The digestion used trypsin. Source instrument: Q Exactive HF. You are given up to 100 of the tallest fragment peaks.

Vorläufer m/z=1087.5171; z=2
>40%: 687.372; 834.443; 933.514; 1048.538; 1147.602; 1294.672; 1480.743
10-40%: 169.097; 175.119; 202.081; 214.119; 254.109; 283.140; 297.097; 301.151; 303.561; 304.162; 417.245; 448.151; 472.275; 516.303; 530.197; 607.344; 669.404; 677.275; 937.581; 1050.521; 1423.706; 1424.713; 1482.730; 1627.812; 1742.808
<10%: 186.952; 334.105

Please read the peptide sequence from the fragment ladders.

A precursor at m/z 1087.5171 with charge 2+ means a neutral mass of 2173.020 Da.

The y-ion series, read from the C-terminus, with a start of 19.018 (water plus a proton):
y1 175.119: +156.101 = R
y2 304.162: +129.043 = E
y3 417.245: +113.083 = L/I
y ion 687.372: +270.127 = tentatively N + R, order unknown
y ion 834.443: +147.071 = F
y ion 933.514: +99.071 = V
y ion 1048.538: +115.024 = D
y ion 1147.602: +99.064 = V
y ion 1294.672: +147.070 = F
y ion 1423.706: +129.034 = E
y ion 1480.743: +57.037 = G
y ion 1627.812: +147.069 = F
Spacing between the final y ion and MH+: 546.21 = an open gap

Start at 1.007 (a proton) and follow the b series from the N-terminus:
b2 214.119: +213.112 = tentatively G + R, or N + V, order unknown
b3 301.151: +87.032 = S

Between the cleavages of b 301.151 and y 1627.812, by the precursor mass: 246.07 = tentatively D + M, order unknown

Partial sequence: [213.112]S[246.07]FGEFVDVF[270.127]LER. Leu and Ile weigh the same, so both are written L.

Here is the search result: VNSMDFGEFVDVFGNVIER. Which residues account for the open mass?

Gap 213.112 -> VN (213.111)
Gap 246.07 -> MD (246.067)
Gap 270.127 -> GNV (270.133)
Calculated mass 2173.015 Da; observed 2173.020 Da.

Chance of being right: 0.99
Fragment annotation:
175.119	y1
304.162	y2
417.245	y3
687.372	y6
834.443	y7
933.514	y8
1048.538	y9
1147.602	y10
1294.672	y11
1423.706	y12
1480.743	y13
1627.812	y14
1742.808	y15
214.119	b2
301.151	b3
283.140	b3-H2O
530.197	b5-NH3
202.081	NS internal
334.105	SMD internal
448.151	NSMD internal
1424.713	y12 13C